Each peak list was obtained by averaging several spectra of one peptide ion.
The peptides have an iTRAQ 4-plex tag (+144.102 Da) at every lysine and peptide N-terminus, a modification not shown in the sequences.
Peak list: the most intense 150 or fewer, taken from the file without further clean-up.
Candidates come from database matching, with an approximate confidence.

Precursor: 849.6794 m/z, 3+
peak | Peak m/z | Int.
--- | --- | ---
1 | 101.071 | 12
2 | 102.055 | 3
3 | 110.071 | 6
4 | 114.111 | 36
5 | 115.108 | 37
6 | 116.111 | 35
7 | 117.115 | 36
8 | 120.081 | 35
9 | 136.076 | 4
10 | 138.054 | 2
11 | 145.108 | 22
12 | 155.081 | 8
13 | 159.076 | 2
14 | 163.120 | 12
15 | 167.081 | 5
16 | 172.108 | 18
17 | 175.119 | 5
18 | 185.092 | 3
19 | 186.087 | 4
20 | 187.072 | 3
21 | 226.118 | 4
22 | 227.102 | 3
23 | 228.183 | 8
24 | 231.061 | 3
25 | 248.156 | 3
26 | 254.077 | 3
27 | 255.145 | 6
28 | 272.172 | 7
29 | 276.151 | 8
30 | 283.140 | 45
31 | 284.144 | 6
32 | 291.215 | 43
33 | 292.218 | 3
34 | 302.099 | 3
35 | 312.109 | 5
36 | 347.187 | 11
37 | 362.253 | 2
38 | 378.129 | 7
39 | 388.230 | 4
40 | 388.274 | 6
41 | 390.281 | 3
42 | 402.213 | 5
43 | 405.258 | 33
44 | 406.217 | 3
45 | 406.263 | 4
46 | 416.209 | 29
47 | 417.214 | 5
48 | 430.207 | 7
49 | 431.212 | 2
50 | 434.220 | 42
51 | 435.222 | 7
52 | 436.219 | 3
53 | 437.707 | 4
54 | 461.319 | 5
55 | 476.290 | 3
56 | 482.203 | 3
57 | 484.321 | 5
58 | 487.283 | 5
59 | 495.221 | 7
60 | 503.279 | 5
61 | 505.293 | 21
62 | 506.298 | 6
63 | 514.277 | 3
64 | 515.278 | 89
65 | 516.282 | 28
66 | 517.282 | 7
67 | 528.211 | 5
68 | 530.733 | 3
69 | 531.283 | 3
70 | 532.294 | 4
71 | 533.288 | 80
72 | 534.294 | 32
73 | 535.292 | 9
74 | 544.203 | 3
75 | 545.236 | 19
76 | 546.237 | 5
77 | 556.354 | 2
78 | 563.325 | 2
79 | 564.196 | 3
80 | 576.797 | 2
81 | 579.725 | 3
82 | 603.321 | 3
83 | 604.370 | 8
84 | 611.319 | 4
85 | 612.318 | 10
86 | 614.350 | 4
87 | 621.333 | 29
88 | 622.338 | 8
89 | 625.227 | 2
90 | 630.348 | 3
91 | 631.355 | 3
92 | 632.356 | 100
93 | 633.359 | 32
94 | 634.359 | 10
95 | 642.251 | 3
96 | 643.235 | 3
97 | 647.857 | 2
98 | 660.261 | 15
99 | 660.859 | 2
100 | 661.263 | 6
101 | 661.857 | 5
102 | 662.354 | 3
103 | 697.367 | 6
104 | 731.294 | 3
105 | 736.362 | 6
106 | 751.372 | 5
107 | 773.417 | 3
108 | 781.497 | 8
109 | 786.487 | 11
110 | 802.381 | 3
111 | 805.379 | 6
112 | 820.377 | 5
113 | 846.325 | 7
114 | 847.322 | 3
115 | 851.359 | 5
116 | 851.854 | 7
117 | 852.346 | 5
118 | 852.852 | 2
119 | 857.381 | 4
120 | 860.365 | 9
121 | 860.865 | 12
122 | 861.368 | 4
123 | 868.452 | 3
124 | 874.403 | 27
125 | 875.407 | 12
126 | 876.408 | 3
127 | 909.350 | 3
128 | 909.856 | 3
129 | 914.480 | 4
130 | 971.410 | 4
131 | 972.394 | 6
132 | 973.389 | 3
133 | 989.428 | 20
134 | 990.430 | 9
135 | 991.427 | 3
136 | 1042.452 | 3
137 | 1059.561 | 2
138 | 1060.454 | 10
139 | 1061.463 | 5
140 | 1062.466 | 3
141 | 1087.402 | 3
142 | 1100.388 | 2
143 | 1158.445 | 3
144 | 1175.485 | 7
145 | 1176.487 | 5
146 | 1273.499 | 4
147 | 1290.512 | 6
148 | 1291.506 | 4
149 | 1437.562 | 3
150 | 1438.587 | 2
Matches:
#1 MASVVPGQFDDADS(ph)S(ph)DSENK - firm, 99%
Theoretical neutral mass: 2546.0165 Da; Explained intensity: 69%; Cleavages seen: 9 of 19; Protein: Serine/threonine-protein kinase RIO1 (Riok1, Q922Q2); Position in protein: 8-27; Taxon: Mus musculus; Residues the ladder does not order: P6-S15, S17-E18
What each peak is: 101.071 (imm. Q) | 102.055 (imm. E) | 114.111 (reporter ion) | 115.108 (reporter ion) | 116.111 (reporter ion) | 117.115 (reporter ion) | 120.081 (imm. F) | 145.108 (whole tag) | 155.081 (internal PG) | 159.076 (internal AS) | 186.087 (internal GQ) | 187.072 (internal DA) | 231.061 (internal DD) | 248.156 (a1+) | 276.151 (b1+) | 283.140 (internal PGQ) | 284.144 (internal PGQ M+1) | 291.215 (y1+) | 292.218 (y1+ M+1) | 302.099 (internal DDA) | 347.187 (b2+) | 378.129 (internal FDD) | 388.230 (y2-NH3+) | 405.258 (y2+) | 406.263 (y2+ M+1) | 416.209 (b3-H2O+) | 417.214 (b3-H2O+ M+1) | 430.207 (internal PGQF) | 431.212 (internal PGQF M+1) | 434.220 (b3+) | 435.222 (b3+ M+1) | 436.219 (b3+ M+2) | 505.293 (a4+) | 506.298 (a4+ M+1) | 515.278 (b4-H2O+) | 516.282 (b4-H2O+ M+1) | 517.282 (b4-H2O+ M+2) | 533.288 (b4+) | 534.294 (b4+ M+1) | 535.292 (b4+ M+2) | 544.203 (y8-H3PO4++) | 545.236 (internal PGQFD) | 546.237 (internal PGQFD M+1) | 579.725 (y9-H3PO4++) | 603.321 (y4-H2O+) | 604.370 (a5+) | 614.350 (b5-H2O+) | 621.333 (y4+) | 622.338 (y4+ M+1) | 632.356 (b5+) | 633.359 (b5+ M+1) | 634.359 (b5+ M+2) | 660.261 (internal PGQFDD) | 661.263 (internal PGQFDD M+1) | 736.362 (y5+) | 805.379 (y6-H3PO4+) | 909.350 (y15-H3PO4++) | 909.856 (y15-H3PO4++ M+1) | 1087.402 (y8-H3PO4+) | 1158.445 (y9-H3PO4+)

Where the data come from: The biological source of the sample is Mus musculus. Precursors were fragmented using HCD.